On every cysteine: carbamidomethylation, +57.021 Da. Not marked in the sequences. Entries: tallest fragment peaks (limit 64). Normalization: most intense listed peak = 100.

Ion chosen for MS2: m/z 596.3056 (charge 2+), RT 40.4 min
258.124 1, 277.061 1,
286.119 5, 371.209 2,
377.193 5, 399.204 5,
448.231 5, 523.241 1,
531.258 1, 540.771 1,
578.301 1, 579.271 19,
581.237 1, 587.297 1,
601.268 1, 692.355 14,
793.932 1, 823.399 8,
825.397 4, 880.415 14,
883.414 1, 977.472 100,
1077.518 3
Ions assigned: {"377.193": "y3", "448.231": "y4", "579.271": "y5", "692.355": "y6", "823.399": "y7", "880.415": "y8", "977.472": "y9", "587.297": "p-18(2+)", "286.119": "int(PGM)", "399.204": "int(PGML)"}
Candidate peptides:
1. ITPGMLMAAMR - 0.99
Precursor error: -0.6 ppm
Share of listed intensity explained: 89%
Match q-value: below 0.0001
Organism: Caulobacter vibrioides
Measured neutral mass: 1190.597 Da
Residues whose order the peaks leave open: I1-T2, A9-R11

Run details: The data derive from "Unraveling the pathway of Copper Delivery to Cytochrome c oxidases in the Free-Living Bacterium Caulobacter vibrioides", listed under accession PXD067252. The sample is from Caulobacter vibrioides NA1000. Experimental condition: strain: NA1000; material: whole cells. Proteolysis: trypsin. Instrument for these spectra: timsTOF Pro.